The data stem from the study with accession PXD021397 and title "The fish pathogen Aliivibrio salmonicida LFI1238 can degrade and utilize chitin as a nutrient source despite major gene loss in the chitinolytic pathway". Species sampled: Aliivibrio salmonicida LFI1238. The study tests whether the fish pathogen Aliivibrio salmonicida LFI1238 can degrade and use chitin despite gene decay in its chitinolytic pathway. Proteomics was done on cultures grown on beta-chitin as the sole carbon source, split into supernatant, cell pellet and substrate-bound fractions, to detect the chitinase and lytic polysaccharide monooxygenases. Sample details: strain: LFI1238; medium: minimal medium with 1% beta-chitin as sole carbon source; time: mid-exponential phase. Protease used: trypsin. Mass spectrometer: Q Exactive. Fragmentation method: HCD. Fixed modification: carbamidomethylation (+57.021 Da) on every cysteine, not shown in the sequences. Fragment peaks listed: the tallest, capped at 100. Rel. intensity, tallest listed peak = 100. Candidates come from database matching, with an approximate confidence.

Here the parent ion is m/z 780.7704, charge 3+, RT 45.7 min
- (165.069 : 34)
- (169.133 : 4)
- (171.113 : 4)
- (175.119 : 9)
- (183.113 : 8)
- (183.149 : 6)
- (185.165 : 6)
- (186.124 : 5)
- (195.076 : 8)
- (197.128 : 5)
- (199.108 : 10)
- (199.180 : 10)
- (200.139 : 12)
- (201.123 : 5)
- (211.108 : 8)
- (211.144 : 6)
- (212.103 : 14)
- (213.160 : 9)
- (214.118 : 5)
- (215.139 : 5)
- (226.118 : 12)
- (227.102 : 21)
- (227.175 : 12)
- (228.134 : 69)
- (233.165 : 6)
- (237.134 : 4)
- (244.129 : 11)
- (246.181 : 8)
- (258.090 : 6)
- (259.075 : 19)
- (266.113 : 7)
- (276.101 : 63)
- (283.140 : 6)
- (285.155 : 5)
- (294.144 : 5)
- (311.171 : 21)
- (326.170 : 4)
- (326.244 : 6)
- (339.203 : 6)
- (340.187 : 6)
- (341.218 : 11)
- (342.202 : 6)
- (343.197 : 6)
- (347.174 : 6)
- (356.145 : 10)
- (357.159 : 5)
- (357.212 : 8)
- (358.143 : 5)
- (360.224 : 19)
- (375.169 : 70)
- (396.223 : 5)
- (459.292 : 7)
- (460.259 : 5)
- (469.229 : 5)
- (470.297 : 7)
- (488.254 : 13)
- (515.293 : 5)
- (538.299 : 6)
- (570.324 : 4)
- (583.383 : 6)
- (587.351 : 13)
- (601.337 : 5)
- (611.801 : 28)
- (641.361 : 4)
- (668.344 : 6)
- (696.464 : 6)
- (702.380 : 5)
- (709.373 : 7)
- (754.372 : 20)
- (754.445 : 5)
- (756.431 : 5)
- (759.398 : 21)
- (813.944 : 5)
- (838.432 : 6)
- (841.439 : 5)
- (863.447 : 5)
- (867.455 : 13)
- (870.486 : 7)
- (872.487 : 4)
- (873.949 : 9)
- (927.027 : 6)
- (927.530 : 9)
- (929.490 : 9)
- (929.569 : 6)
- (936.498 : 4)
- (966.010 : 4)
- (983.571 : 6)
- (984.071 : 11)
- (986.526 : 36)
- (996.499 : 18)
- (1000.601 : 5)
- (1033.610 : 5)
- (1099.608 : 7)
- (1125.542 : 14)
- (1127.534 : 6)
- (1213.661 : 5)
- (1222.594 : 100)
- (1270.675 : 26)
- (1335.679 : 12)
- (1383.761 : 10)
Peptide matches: {"M[+15.9949]QVILLDKIGNLGGLGDQVNVK": 0.99}
Mods: oxidation on M1; Formula: C102H178N28O32S; Calculated monoisotopic mass: 2339.2883 Da; Error: +0.5 ppm; Matched intensity: 49%; Bond coverage: 18 of 21; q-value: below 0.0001; From protein: Large ribosomal subunit protein bL9 (rplI, B6EMP3); Observed mass: 2339.289 Da
Labelled peaks: 212.10 b2-CH4SO; 228.13 int(LGG); 246.18 y2; 258.09 b2-H2O; 259.08 b2-NH3; 276.10 b2; 285.16 int(IGN); 311.17 b3-CH4SO; 326.24 int(VIL); 341.22 int(QVI); 342.20 int(LLD); 343.20 y3-NH3; 347.17 a3; 357.16 b3-H2O; 357.21 int(LDK); 358.14 b3-NH3; 360.22 y3; 375.17 b3; 459.29 y4; 460.26 a4; 470.30 int(LLDK); 488.25 b4; 570.32 y5-NH3; 587.35 y5; 601.34 b5; 702.38 y6; 756.43 y15++; 759.40 y7; 813.94 y16++; 870.49 y17++; 872.49 y8; 927.03 y18++; 927.53 y18++ isotope; 983.57 y19++; 984.07 y19++ isotope; 986.53 y10; 1099.61 y11; 1213.66 y12; 1270.68 y13; 1383.76 y14